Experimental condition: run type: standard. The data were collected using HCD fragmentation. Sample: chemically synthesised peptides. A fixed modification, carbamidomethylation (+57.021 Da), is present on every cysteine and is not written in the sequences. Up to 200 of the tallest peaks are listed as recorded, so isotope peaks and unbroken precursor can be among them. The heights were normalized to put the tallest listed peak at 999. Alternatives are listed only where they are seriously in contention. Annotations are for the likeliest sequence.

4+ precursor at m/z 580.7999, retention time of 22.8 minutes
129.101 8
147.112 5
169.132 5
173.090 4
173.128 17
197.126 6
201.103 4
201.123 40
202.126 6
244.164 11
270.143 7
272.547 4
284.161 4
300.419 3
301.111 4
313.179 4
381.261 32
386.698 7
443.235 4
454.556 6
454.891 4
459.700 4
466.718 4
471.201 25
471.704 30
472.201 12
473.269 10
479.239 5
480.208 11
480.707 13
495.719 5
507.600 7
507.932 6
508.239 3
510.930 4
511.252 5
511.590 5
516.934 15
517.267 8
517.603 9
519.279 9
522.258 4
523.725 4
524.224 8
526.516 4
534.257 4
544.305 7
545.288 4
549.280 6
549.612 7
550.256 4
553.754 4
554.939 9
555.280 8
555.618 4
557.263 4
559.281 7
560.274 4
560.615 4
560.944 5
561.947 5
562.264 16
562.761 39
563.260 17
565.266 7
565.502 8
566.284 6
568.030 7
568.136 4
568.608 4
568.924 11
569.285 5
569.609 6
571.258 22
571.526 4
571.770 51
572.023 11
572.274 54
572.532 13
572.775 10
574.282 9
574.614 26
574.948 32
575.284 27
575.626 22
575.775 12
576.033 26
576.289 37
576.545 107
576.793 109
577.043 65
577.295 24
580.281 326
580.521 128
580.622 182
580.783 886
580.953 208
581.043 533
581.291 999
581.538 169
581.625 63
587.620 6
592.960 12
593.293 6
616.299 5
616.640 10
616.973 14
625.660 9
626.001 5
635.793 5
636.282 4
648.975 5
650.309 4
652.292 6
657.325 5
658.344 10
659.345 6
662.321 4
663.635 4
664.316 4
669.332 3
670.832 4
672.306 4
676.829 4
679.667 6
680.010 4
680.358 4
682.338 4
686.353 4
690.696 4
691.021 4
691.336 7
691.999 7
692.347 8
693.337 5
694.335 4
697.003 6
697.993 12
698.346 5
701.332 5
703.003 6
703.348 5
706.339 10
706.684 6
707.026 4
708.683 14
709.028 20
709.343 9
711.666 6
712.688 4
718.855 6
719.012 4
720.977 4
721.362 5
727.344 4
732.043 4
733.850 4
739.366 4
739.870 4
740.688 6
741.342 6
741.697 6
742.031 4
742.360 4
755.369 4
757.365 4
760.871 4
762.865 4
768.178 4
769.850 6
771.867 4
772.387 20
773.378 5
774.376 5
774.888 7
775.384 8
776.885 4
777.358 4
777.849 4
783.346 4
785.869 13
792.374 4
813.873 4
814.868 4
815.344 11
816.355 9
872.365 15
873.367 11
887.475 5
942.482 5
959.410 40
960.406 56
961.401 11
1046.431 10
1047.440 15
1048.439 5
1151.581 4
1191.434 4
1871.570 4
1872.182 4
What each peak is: y1-H2O = 129.101, y1 = 147.112, a2 = 169.132, b2 = 197.126, y2 = 244.164, b3 = 284.161, y7(2+) = 386.698, y8(2+) = 443.235, y4 = 473.269, b14(3+) = 479.239, b15(3+) = 516.934, b15(3+) isotope = 517.267, b15(3+) 2nd isotope = 517.603, y5 = 544.305, y10(2+) = 545.288, b16(3+) = 554.939, b11(2+) = 559.281, y15(3+) = 575.626, parent-H2O(4+) = 576.289, parent-NH3(4+) = 576.545, parent-NH3(4+) isotope = 576.793, parent-NH3(4+) 2nd isotope = 577.043, parent-NH3(4+) 3rd isotope = 577.295, b17(3+) = 592.960, b17(3+) isotope = 593.293, b12(2+) = 616.299, b18(3+) = 616.640, b18(3+) isotope = 616.973, b19(3+) = 650.309, y12-H2O(2+) = 657.325, y6 = 658.344, y6 isotope = 659.345, y19(3+) = 679.667, y20(3+) = 708.683, b14-H2O(2+) = 709.343, y13-H2O(2+) = 721.362, y21(3+) = 741.697, y21(3+) isotope = 742.031, y21(3+) 2nd isotope = 742.360, y7-NH3 = 755.369, y7 = 772.387, b15(2+) = 774.888, b15(2+) isotope = 775.384, y9 = 942.482
First choice: PVSPAGSHKQQNFGLNNATQPK
Certainty: firm, 98%
Runners-up: none found
Modified residues: none
Chemical formula: C100H158N32O32
Monoisotopic mass: 2319.1720 Da
Stretches of unproven order: P4-S7, H8-Q11